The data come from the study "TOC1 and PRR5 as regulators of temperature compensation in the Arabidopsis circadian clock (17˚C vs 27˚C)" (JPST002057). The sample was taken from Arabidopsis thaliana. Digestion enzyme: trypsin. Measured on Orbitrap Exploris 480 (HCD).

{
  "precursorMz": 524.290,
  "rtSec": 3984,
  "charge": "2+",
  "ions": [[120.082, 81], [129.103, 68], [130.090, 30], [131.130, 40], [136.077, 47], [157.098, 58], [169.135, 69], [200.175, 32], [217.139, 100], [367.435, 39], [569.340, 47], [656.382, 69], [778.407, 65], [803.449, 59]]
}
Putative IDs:
1. LMFSPPSLR (confidence 90%)
Mods: none
Monoisotopic mass: 1046.5583 Da
Share of listed intensity explained: 44%
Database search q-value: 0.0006
Neutral mass: 1046.565 Da
Interpreted peaks: imm(F) at 120.08 | a2 at 217.14 | y5 at 569.34 | y6 at 656.38 | y7 at 803.45